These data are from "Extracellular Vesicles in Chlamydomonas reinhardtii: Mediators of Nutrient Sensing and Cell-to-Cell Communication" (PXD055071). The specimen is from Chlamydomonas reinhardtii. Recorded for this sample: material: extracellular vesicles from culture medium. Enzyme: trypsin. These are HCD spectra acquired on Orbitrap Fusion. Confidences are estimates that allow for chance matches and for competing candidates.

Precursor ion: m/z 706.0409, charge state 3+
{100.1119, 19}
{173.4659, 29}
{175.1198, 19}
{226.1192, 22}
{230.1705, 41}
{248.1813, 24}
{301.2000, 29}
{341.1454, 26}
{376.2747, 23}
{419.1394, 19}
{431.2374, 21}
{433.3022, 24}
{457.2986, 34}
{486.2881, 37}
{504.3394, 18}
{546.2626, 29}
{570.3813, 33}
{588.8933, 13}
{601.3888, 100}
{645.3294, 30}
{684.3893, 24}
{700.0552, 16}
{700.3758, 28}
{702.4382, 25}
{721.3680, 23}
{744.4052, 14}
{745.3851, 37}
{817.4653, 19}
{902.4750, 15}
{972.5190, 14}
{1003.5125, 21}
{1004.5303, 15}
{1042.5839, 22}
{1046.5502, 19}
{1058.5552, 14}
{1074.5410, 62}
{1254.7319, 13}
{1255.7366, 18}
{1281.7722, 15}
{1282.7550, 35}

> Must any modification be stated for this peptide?
Affirmative: a TMT 6/10/11-plex tag on the N-terminus, dioxidation on W5 and a TMT 6/10/11-plex tag on K15.

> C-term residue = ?
Lysine (K)

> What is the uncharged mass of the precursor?
Using (m/z − 1.00728) × 3, the mass is 2115.101 Da.

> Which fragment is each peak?
mz,ion
376.2747,y1+
433.3022,y2+
504.3394,y3+
601.3888,y4+
301.2000,y4++
702.4382,y5+
817.4653,y6+
1042.5839,y8+
486.2881,b2+
684.3893,b4+
902.4750,b5+
1003.5125,b6+
1074.5410,b7+
1046.5502,a7+
700.3758,prec-NH3+++
226.1192,internal-QP
341.1454,internal-PQD
230.1705,whole tag

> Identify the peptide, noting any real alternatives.
[+229.1629]-QQPTW[+31.9898]TAPQDTPAGK[+229.1629]
Match confidence: probable, 90%
Competing matches: none

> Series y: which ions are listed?
y1, y2, y3, y4, y5, y6 and y8.

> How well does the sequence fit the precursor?
The calculated m/z comes out at 706.0407, for an error of +0.3 ppm.

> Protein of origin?
Pherophorin domain-containing protein (CHLRE_12g549000v5, A8IYF5), residues 103 to 117; it is shared, with other genes numbering 1.

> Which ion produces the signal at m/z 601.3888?
The ion at m/z 601.3888 is y4+, corresponding to the last 4 residues (PAGK), charge 1+.